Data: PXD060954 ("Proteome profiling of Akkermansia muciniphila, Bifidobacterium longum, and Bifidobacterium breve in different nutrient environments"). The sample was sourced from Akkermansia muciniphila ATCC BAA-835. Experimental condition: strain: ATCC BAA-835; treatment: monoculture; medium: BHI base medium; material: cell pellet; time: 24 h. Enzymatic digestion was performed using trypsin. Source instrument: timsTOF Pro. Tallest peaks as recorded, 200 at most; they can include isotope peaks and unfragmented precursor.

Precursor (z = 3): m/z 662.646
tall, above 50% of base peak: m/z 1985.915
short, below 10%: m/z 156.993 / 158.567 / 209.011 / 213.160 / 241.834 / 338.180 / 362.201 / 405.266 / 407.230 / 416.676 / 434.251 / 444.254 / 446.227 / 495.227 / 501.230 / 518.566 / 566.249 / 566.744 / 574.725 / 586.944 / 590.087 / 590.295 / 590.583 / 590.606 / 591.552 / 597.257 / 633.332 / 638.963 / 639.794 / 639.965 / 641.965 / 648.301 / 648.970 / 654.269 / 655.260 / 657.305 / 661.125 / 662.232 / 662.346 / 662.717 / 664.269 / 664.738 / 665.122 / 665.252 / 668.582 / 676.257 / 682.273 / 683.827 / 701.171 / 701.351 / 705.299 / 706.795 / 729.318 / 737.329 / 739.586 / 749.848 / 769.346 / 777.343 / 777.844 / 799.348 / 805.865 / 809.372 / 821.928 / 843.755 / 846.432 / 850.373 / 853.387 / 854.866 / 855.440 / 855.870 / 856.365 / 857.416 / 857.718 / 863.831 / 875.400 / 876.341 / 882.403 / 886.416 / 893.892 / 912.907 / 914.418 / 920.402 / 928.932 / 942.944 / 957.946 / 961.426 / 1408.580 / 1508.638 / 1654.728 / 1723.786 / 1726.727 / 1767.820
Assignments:
- 855.440: y7
- 777.343: y13++
- 1654.728: y14 +T
- 1767.820: y15 +I
- 957.946: y16++ +F
- 638.963: y16+++
- 1726.727: b15
- 875.400: y15-H2O++
- 1985.915: parent
- 777.844: y13++ isotope
Ranked matches:
1. AFITPYTGIEFMTSELK + a calcium ion in place of two protons (+37.947 Da) (site open) - 0.40